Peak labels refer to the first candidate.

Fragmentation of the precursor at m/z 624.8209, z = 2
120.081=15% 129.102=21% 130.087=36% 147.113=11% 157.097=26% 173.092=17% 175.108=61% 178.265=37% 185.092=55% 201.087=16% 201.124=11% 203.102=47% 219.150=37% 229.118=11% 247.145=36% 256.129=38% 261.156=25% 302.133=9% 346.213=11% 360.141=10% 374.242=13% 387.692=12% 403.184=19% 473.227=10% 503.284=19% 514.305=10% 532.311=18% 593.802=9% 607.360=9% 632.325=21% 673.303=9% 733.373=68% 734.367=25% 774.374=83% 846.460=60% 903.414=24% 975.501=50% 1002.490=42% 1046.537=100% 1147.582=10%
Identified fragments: {"y1-H2O": 129.10, "y1-NH3": 130.09, "y1": 147.11, "int. TA": 173.09, "a2": 175.11, "b2-H2O": 185.09, "int. AE": 201.09, "b2": 203.10, "b3-H2O": 256.13, "y2": 261.16, "int. TAE": 302.13, "int. TEE": 360.14, "y3": 374.24, "b4": 403.18, "int. ELTE": 473.23, "y4": 503.28, "y5": 632.33, "y6": 733.37, "y7": 846.46, "y8": 975.50, "y9": 1046.54, "y10": 1147.58}
Ranked matches:
- TTAELTEEINK | very strong, 99%
Chemical formula: C52H89N13O22
Monoisotopic mass: 1247.6245 Da
Precursor error: +2.2 ppm
Intensity explained: 63%
Neutral mass: 1247.627 Da
Probably co-isolated: FVVEPSEATNR, 2+, precursor 624.81. Ions: b2 247.15, b3 346.21, y7 774.37, y8 903.41, y9 1002.49

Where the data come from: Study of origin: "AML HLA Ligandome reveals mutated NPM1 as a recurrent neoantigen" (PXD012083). Sample: Homo sapiens. The peptides were analyzed without enzymatic digestion. The technique used to fragment the peptides was HCD.